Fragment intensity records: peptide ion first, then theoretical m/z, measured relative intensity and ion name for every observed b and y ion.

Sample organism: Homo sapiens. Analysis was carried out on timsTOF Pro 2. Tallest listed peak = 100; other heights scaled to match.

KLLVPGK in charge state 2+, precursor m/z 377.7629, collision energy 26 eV
- 204.134 | 6 y2
- 242.186 | 51 b2
- 301.187 | 100 y3
- 355.270 | 25 b3
- 400.255 | 29 y4
- 454.339 | 32 b4
- 513.340 | 23 y5
- 626.424 | 30 y6

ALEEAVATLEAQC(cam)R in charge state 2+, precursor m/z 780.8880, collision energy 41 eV
- 314.171 | 33 b3
- 335.150 | 12 y2
- 443.214 | 58 b4
- 463.208 | 38 y3
- 514.251 | 96 b5
- 534.245 | 57 y4
- 613.319 | 100 b6
- 663.288 | 98 y5
- 684.356 | 25 b7
- 776.372 | 34 y6
- 877.420 | 57 y7
- 898.488 | 11 b9
- 948.457 | 94 y8
- 1027.531 | 42 b10
- 1047.525 | 51 y9
- 1118.562 | 25 y10
- 1247.605 | 24 y11
- 1376.647 | 27 y12

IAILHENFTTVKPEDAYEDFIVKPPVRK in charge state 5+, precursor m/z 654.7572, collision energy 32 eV
- 468.821 | 89 y8(2+)
- 542.355 | 39 y9(2+)
- 596.388 | 100 y5
- 599.869 | 89 y10(2+)
- 677.398 | 31 b6
- 823.551 | 69 y7
- 936.635 | 67 y8
- 1016.049 | 17 y17(2+)
- 1039.557 | 14 b9
- 1140.605 | 29 b10
- 1198.731 | 30 y10

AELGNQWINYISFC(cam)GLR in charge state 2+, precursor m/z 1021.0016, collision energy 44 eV
- 345.224 | 13 y3
- 371.193 | 48 b4
- 485.235 | 81 b5
- 505.255 | 29 y4
- 613.294 | 79 b6
- 652.324 | 14 y5
- 739.356 | 96 y6
- 799.373 | 13 b7
- 852.440 | 70 y7
- 912.457 | 48 b8
- 1015.503 | 100 y8
- 1026.500 | 44 b9
- 1129.546 | 51 y9
- 1189.564 | 31 b10
- 1242.630 | 69 y10
- 1302.648 | 30 b11
- 1389.680 | 26 b12
- 1428.709 | 26 y11
- 1556.768 | 32 y12
- 1696.779 | 58 b14

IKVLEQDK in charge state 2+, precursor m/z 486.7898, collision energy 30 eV
- 390.198 | 25 y3
- 454.339 | 32 b4
- 519.241 | 60 y4
- 632.325 | 100 y5
- 731.393 | 85 y6
- 859.488 | 17 y7

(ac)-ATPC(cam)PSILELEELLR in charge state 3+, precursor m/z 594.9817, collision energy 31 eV
- 386.732 | 19 y6(2+)
- 507.795 | 100 y8(2+)
- 564.337 | 68 y9(2+)
- 656.271 | 20 b6
- 659.372 | 69 y5
- 769.355 | 23 b7
- 772.456 | 51 y6
- 901.499 | 9 y7
- 1011.482 | 50 b9
- 1014.583 | 11 y8

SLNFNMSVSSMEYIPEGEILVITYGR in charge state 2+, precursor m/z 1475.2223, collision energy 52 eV
- 395.204 | 100 y3
- 496.251 | 64 y4
- 576.278 | 26 b5
- 609.336 | 30 y5
- 707.318 | 39 b6
- 708.404 | 14 y6
- 1198.523 | 58 b11
- 1249.679 | 38 y11
- 1327.566 | 35 b12
- 1346.731 | 62 y12
- 1459.816 | 13 y13
- 1603.713 | 30 b14

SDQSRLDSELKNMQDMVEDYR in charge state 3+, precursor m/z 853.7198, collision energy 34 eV
- 338.182 | 90 y2
- 453.209 | 100 y3
- 528.227 | 43 y8(2+)
- 582.252 | 23 y4
- 630.315 | 51 b11(2+)
- 650.768 | 31 y10(2+)
- 681.320 | 38 y5
- 687.336 | 36 b12(2+)
- 687.342 | 22 b6
- 714.816 | 56 y11(2+)
- 752.857 | 54 b13(2+)
- 771.358 | 74 y12(2+)
- 802.369 | 49 b7
- 812.361 | 47 y6
- 816.886 | 59 b14(2+)
- 874.399 | 13 b15(2+)
- 879.395 | 52 y14(2+)
- 927.388 | 23 y7
- 989.454 | 26 b17(2+)
- 1018.444 | 11 b9
- 1053.975 | 89 b18(2+)
- 1055.446 | 11 y8
- 1111.489 | 83 b19(2+)
- 1131.528 | 24 b10
- 1179.047 | 50 y19(2+)
- 1186.487 | 11 y9
- 1193.020 | 24 b20(2+)
- 1300.530 | 48 y10
- 1373.666 | 73 b12
- 1428.625 | 27 y11

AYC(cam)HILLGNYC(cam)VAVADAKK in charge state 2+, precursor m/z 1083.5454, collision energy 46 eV
- 346.245 | 85 y3
- 532.197 | 54 b4
- 631.377 | 25 y6
- 645.281 | 23 b5
- 702.414 | 29 y7
- 758.365 | 21 b6
- 871.449 | 44 b7
- 961.514 | 100 y9
- 1295.641 | 27 y12
- 1408.725 | 23 y13
- 1521.809 | 46 y14
- 1634.893 | 27 y15

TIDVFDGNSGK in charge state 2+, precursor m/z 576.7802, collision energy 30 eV
- 330.166 | 59 b3
- 405.209 | 77 y4
- 462.231 | 56 y5
- 577.258 | 14 y6
- 724.326 | 91 y7
- 823.394 | 49 y8
- 938.421 | 100 y9
- 1051.505 | 71 y10

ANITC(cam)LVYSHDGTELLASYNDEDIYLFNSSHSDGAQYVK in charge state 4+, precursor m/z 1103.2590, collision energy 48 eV
- 400.219 | 35 b4
- 409.245 | 46 y3
- 560.250 | 39 b5
- 665.362 | 47 y6
- 673.334 | 35 b6
- 772.402 | 82 b7
- 780.389 | 46 y7
- 972.460 | 40 y17(2+)
- 1036.982 | 37 y18(2+)
- 1055.001 | 47 b19(2+)
- 1159.556 | 18 b10
- 1234.058 | 100 b22(2+)
- 1276.564 | 84 y22(2+)
- 1292.587 | 23 y12
- 1312.083 | 25 y23(2+)
- 1439.655 | 89 y13
- 1561.695 | 40 b14
- 1674.779 | 49 b15

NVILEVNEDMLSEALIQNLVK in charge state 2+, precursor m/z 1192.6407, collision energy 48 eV
- 327.203 | 73 b3
- 440.287 | 65 b4
- 473.308 | 42 y4
- 569.329 | 77 b5
- 601.367 | 88 y5
- 668.398 | 35 b6
- 714.451 | 87 y6
- 782.441 | 35 b7
- 1027.615 | 47 y9
- 1114.647 | 100 y10
- 1157.551 | 18 b10
- 1270.635 | 67 b11
- 1486.709 | 40 b13